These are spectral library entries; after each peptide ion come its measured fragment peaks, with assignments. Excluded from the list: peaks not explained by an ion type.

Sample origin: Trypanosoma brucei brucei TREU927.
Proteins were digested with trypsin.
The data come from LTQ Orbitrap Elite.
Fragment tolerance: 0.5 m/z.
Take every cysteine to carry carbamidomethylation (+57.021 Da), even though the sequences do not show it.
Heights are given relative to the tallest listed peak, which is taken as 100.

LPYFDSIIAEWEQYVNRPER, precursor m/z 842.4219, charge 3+
[374.3] 5 <b3>
[636.3] 4 <b5>
[705.3] 2 <b6-H2O>
[770.5] 2 <y6>
[789.3] 22 <y12++>
[805.1] 100 <y19+++>
[845.6] 2 <y13++>
[902.3] 13 <y14++>
[945.8] 28 <y15++>
[1003.3] 51 <y16++>
[1076.9] 56 <y17++>
[1158.5] 83 <y18++>
[1176.1] 2 <b19++>
[1207.0] 10 <y19++>
Confidence: very high

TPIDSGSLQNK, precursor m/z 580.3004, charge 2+
[171.1] 3 <a2>
[199.1] 8 <b2>
[244.2] 4 <y2-NH3>
[261.1] 13 <y2>
[294.2] 5 <b3-H2O>
[312.2] 21 <b3>
[371.2] 4 <y3-H2O>
[389.3] 9 <y3>
[427.3] 23 <b4>
[428.4] 4 <b4 M+1>
[472.4] 18 <y9-H2O++>
[481.5] 18 <y9++>
[496.4] 4 <b5-H2O>
[502.4] 14 <y4>
[514.4] 10 <b5>
[515.3] 3 <b5 M+1>
[521.0] 15 <y10-H2O++>
[529.9] 100 <y10++>
[589.4] 7 <y5>
[640.4] 5 <b7-H2O>
[646.4] 33 <y6>
[647.6] 6 <y6 M+1>
[733.4] 67 <y7>
[734.4] 17 <y7 M+1>
[753.5] 7 <b8-H2O>
[771.5] 3 <b8>
[830.5] 4 <y8-H2O>
[848.4] 76 <y8>
[849.4] 29 <y8 M+1>
[881.5] 6 <b9-H2O>
[899.6] 10 <b9>
[900.6] 4 <b9 M+1>
[961.6] 39 <y9>
[962.5] 11 <y9 M+1>
[1013.6] 5 <b10>
[1058.6] 3 <y10>
Confidence: very high

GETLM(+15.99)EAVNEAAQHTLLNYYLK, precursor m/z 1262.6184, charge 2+
[586.4] 20 <y4>
[700.5] 67 <y5>
[813.6] 45 <y6>
[829.5] 18 <b8-H2O>
[926.6] 43 <y7>
[933.6] 17 <a9>
[1027.7] 55 <y8>
[1028.6] 34 <y8 M+1>
[1119.4] 16 <y19++>
[1161.7] 11 <b11>
[1164.7] 84 <y9>
[1165.7] 45 <y9 M+1>
[1275.8] 16 <y10-NH3>
[1276.8] 16 <y10-NH3 M+1>
[1292.7] 43 <y10>
[1293.8] 17 <y10 M+1>
[1363.9] 75 <y11>
[1364.8] 46 <y11 M+1>
[1435.0] 85 <y12>
[1435.9] 80 <y12 M+1>
[1497.7] 24 <b14>
[1498.8] 12 <b14 M+1>
[1563.9] 17 <y13>
[1580.9] 11 <b15-H2O>
[1598.9] 20 <b15>
[1599.9] 13 <b15 M+1>
[1677.9] 100 <y14>
[1679.1] 64 <y14 M+1>
[1695.0] 15 <b16-NH3>
[1712.0] 24 <b16>
[1777.0] 18 <y15>
[1778.0] 17 <y15 M+1>
[1825.0] 42 <b17>
[1825.9] 21 <b17 M+1>
[1939.0] 39 <b18>
[1940.1] 24 <b18 M+1>
Confidence: very high

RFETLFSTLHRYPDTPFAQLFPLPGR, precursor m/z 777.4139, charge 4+
[329.3] 6 <y3>
[343.9] 3 <y6++>
[539.4] 87 <y5>
[540.4] 19 <y5 M+1>
[686.5] 42 <y6>
[687.5] 16 <y6 M+1>
[704.1] 11 <b17+++>
[727.8] 26 <b18+++>
[799.5] 11 <y7>
[800.6] 3 <y7 M+1>
[808.2] 100 <b20+++>
[857.2] 83 <b21+++>
[882.7] 12 <b14++>
[924.4] 12 <b15-H2O++ or b15-NH3++>
[998.8] 3 <y9>
[1055.4] 9 <b17++>
[1090.7] 14 <b18++>
[1154.9] 9 <b19++>
[1211.4] 9 <b20++>
Confidence: very high

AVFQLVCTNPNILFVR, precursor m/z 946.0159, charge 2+
[274.1] 10 <y2>
[403.3] 5 <y3-H2O>
[421.3] 18 <y3>
[534.3] 60 <y4>
[535.4] 13 <y4 M+1>
[542.4] 10 <b5-NH3>
[543.3] 5 <b5-NH3 M+1>
[559.3] 30 <b5>
[641.4] 7 <b6-NH3>
[647.5] 7 <y5>
[658.4] 45 <b6>
[659.3] 4 <b6 M+1>
[761.6] 7 <y6>
[818.6] 12 <b7>
[840.5] 6 <y7-H2O>
[858.5] 100 <y7>
[859.5] 34 <y7 M+1>
[861.3] 11 <y14++>
[891.5] 10 <a8>
[901.4] 19 <b8-H2O>
[919.4] 18 <b8>
[920.5] 9 <b8 M+1>
[972.7] 56 <y8>
[973.8] 16 <y8 M+1>
[1015.5] 9 <b9-H2O>
[1033.5] 39 <b9>
[1034.6] 16 <b9 M+1>
[1073.7] 30 <y9>
[1074.7] 25 <y9 M+1>
[1233.8] 70 <y10>
[1234.7] 43 <y10 M+1>
[1244.7] 7 <b11>
[1314.8] 6 <y11-H2O>
[1332.8] 42 <y11>
[1333.9] 26 <y11 M+1>
[1340.8] 14 <b12-NH3>
[1341.7] 6 <b12-NH3 M+1>
[1357.8] 31 <b12>
[1358.9] 18 <b12 M+1>
[1446.0] 11 <y12>
[1446.9] 11 <y12 M+1>
[1470.9] 22 <b13>
[1471.9] 13 <b13 M+1>
[1617.9] 5 <b14>
[1618.9] 5 <b14 M+1>
[1717.0] 7 <b15>
Confidence: very high